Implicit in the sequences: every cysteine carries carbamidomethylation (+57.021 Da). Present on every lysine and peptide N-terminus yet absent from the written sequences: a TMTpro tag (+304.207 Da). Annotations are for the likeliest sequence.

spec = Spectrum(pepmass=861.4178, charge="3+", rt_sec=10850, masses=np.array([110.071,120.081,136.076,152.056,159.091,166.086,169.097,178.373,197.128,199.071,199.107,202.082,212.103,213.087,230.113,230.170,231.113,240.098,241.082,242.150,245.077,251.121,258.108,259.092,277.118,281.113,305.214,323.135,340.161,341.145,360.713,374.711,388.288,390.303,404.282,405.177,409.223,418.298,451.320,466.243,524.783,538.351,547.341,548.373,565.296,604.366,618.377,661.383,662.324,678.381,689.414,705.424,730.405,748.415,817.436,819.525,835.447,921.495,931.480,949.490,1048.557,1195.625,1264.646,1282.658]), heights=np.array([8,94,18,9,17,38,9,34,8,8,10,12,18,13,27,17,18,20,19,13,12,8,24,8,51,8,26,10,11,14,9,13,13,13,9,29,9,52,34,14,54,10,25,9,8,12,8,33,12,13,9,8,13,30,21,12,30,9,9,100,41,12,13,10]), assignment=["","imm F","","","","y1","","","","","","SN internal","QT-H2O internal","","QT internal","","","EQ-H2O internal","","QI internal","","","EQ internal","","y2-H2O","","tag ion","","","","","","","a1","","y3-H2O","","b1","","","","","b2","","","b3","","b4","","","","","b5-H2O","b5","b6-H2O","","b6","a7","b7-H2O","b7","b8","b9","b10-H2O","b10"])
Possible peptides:
  IEGGSSNVFSMFEQTQIQEF 99%
PTMs: only the fixed ones; Mass error: -0.6 ppm; Share of listed intensity explained: 61%; Cleavages seen: 11 of 19; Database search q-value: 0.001; Neutral mass: 2581.232 Da; Termini: one end was not made by the enzyme; Order taken from the database: M11-E19

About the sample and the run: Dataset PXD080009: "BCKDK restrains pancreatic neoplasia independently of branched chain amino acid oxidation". Sample origin: Mus musculus. Recorded for this sample: material: pancreas tissue; extract: phosphopeptide enrichment (Fe-NTA). Peptides were produced with trypsin as the protease. Acquired on Orbitrap Fusion Lumos with HCD.